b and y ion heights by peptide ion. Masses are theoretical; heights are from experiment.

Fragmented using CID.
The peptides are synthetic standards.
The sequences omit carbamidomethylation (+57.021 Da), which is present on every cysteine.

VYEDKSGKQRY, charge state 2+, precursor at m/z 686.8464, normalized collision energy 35
x = 263.139 | abundance = 22 | ann = b2
x = 338.182 | abundance = 9 | ann = y2
x = 392.182 | abundance = 7 | ann = b3
x = 433.746 | abundance = 32 | ann = y7(2+)
x = 466.241 | abundance = 26 | ann = y3
x = 491.259 | abundance = 33 | ann = y8(2+)
x = 507.209 | abundance = 28 | ann = b4
x = 555.781 | abundance = 42 | ann = y9(2+)
x = 594.336 | abundance = 7 | ann = y4
x = 596.309 | abundance = 50 | ann = b10(2+)
x = 635.304 | abundance = 9 | ann = b5
x = 637.312 | abundance = 57 | ann = y10(2+)
x = 651.357 | abundance = 49 | ann = y5
x = 722.336 | abundance = 14 | ann = b6
x = 738.389 | abundance = 100 | ann = y6
x = 779.357 | abundance = 3 | ann = b7
x = 866.484 | abundance = 51 | ann = y7
x = 907.452 | abundance = 9 | ann = b8
x = 981.511 | abundance = 24 | ann = y8
x = 1035.510 | abundance = 1 | ann = b9
x = 1110.554 | abundance = 26 | ann = y9

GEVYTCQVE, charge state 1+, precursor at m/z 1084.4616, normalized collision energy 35
x = 535.218 | abundance = 13 | ann = y4
x = 550.251 | abundance = 5 | ann = b5
x = 636.266 | abundance = 8 | ann = y5
x = 710.281 | abundance = 7 | ann = b6
x = 799.329 | abundance = 12 | ann = y6
x = 838.340 | abundance = 30 | ann = b7
x = 898.398 | abundance = 11 | ann = y7
x = 937.408 | abundance = 100 | ann = b8

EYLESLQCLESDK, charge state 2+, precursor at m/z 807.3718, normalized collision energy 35
x = 262.140 | abundance = 3 | ann = y2
x = 293.113 | abundance = 6 | ann = b2
x = 349.172 | abundance = 24 | ann = y3
x = 406.197 | abundance = 8 | ann = b3
x = 440.197 | abundance = 1 | ann = y7(2+)
x = 478.214 | abundance = 25 | ann = y4
x = 535.240 | abundance = 8 | ann = b4
x = 540.255 | abundance = 1 | ann = y9(2+)
x = 591.298 | abundance = 14 | ann = y5
x = 604.777 | abundance = 14 | ann = y10(2+)
x = 622.272 | abundance = 4 | ann = b5
x = 661.319 | abundance = 31 | ann = y11(2+)
x = 735.356 | abundance = 17 | ann = b6
x = 742.851 | abundance = 2 | ann = y12(2+)
x = 751.329 | abundance = 67 | ann = y6
x = 863.415 | abundance = 14 | ann = b7
x = 879.388 | abundance = 76 | ann = y7
x = 992.472 | abundance = 30 | ann = y8
x = 1023.445 | abundance = 5 | ann = b8
x = 1079.504 | abundance = 100 | ann = y9
x = 1136.529 | abundance = 11 | ann = b9
x = 1208.546 | abundance = 43 | ann = y10
x = 1265.572 | abundance = 19 | ann = b10
x = 1321.630 | abundance = 13 | ann = y11
x = 1352.604 | abundance = 3 | ann = b11
x = 1467.631 | abundance = 5 | ann = b12

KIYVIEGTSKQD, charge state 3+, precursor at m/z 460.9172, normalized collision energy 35
x = 134.045 | abundance = 6 | ann = y1
x = 242.186 | abundance = 2 | ann = b2
x = 262.103 | abundance = 6 | ann = y2
x = 289.643 | abundance = 2 | ann = y5(2+)
x = 309.205 | abundance = 26 | ann = b5(2+)
x = 318.153 | abundance = 10 | ann = y6(2+)
x = 373.726 | abundance = 42 | ann = b6(2+)
x = 382.675 | abundance = 29 | ann = y7(2+)
x = 390.198 | abundance = 8 | ann = y3
x = 402.237 | abundance = 6 | ann = b7(2+)
x = 405.250 | abundance = 8 | ann = b3
x = 439.217 | abundance = 19 | ann = y8(2+)
x = 452.761 | abundance = 21 | ann = b8(2+)
x = 477.230 | abundance = 10 | ann = y4
x = 488.751 | abundance = 3 | ann = y9(2+)
x = 496.277 | abundance = 5 | ann = b9(2+)
x = 504.318 | abundance = 34 | ann = b4
x = 560.324 | abundance = 18 | ann = b10(2+)
x = 570.283 | abundance = 5 | ann = y10(2+)
x = 578.278 | abundance = 10 | ann = y5
x = 617.402 | abundance = 61 | ann = b5
x = 624.353 | abundance = 100 | ann = b11(2+)
x = 626.825 | abundance = 5 | ann = y11(2+)
x = 635.299 | abundance = 18 | ann = y6
x = 746.445 | abundance = 27 | ann = b6
x = 764.342 | abundance = 3 | ann = y7

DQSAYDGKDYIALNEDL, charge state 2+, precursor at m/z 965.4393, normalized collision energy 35
x = 376.171 | abundance = 3 | ann = y3
x = 402.162 | abundance = 2 | ann = b4
x = 490.214 | abundance = 24 | ann = y4
x = 490.701 | abundance = 3 | ann = b9(2+)
x = 565.225 | abundance = 4 | ann = b5
x = 603.298 | abundance = 17 | ann = y5
x = 628.775 | abundance = 2 | ann = b11(2+)
x = 664.294 | abundance = 5 | ann = b12(2+)
x = 674.336 | abundance = 42 | ann = y6
x = 680.252 | abundance = 6 | ann = b6
x = 720.836 | abundance = 7 | ann = b13(2+)
x = 737.274 | abundance = 2 | ann = b7
x = 764.862 | abundance = 1 | ann = y13(2+)
x = 777.857 | abundance = 8 | ann = b14(2+)
x = 787.420 | abundance = 11 | ann = y7
x = 800.380 | abundance = 3 | ann = y14(2+)
x = 842.378 | abundance = 51 | ann = b15(2+)
x = 843.896 | abundance = 6 | ann = y15(2+)
x = 865.369 | abundance = 6 | ann = b8
x = 899.892 | abundance = 15 | ann = b16(2+)
x = 907.926 | abundance = 4 | ann = y16(2+)
x = 950.483 | abundance = 6 | ann = y8
x = 980.396 | abundance = 4 | ann = b9
x = 1065.510 | abundance = 3 | ann = y9
x = 1143.459 | abundance = 15 | ann = b10
x = 1193.605 | abundance = 2 | ann = y10
x = 1250.626 | abundance = 10 | ann = y11
x = 1256.543 | abundance = 100 | ann = b11
x = 1327.580 | abundance = 35 | ann = b12
x = 1365.653 | abundance = 8 | ann = y12
x = 1440.664 | abundance = 74 | ann = b13
x = 1528.717 | abundance = 6 | ann = y13
x = 1554.707 | abundance = 9 | ann = b14
x = 1599.754 | abundance = 2 | ann = y14
x = 1686.786 | abundance = 2 | ann = y15